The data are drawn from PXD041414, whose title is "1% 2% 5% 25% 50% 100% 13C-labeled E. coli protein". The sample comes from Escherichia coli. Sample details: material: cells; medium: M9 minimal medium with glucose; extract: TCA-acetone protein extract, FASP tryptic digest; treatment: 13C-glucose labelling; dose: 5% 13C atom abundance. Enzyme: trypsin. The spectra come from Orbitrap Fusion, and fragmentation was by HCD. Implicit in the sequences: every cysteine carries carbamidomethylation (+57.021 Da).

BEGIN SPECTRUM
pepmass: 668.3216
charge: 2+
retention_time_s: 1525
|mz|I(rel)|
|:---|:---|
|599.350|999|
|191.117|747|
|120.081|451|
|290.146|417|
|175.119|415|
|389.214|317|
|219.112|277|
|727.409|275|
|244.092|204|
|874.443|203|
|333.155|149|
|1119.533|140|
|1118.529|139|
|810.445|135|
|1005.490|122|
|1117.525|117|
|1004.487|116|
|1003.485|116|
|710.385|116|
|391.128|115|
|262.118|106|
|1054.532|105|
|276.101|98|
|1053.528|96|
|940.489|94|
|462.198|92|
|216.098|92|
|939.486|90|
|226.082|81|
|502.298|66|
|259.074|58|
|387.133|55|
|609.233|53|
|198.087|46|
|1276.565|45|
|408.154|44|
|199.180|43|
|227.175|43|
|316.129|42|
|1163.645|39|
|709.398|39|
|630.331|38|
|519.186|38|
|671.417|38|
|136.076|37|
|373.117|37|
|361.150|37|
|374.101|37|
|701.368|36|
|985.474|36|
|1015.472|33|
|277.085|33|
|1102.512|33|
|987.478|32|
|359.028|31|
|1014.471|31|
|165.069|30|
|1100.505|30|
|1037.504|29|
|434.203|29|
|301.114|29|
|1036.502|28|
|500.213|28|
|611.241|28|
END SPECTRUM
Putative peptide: AFNEM[+15.9949]QPIVDR (secure)
Mods: oxidation on M5
Elemental formula: C57H90N16O19S
Calculated monoisotopic mass: 1334.6289 Da
Precursor error: -0.2 ppm
Matched intensity: 89%
Bond coverage: 9 of 10
Protein match: Small ribosomal subunit protein bS20 (rpsT, P0A7U9)
Protein positions: 50-60
Organism: Escherichia coli
Measured neutral mass: 1334.629 Da
Stretches of unproven order: A1-F2
Fragment annotation:
mz,ion
120.081,F immonium
175.119,y1
191.117,a2
216.098,int(NE-CO)
219.112,b2
226.082,int(NE-H2O)
244.092,int(NE)
259.074,int(EM[+15.9949]-H2O)
262.118,int(FN)
276.101,int(M[+15.9949]Q)
277.085,int(EM[+15.9949])
290.146,y2
316.129,b3-NH3
333.155,b3
373.117,int(NEM[+15.9949]-H2O)
389.214,y3
391.128,int(NEM[+15.9949])
434.203,a4
462.198,b4
502.298,y4
519.186,int(NEM[+15.9949]Q)
599.350,y5
609.233,b5
709.398,y6-H2O
710.385,y6-NH3
727.409,y6
810.445,y7-CH4SO
874.443,y7
939.486,y8-CH4SO
940.489,y8-CH4SO 13C
985.474,y8-H2O
1003.485,y8
1004.487,y8 13C
1005.490,y8 13C2
1053.528,y9-CH4SO
1054.532,y9-CH4SO 13C
1100.505,y9-NH3
1117.525,y9
1118.529,y9 13C
1119.533,y9 13C2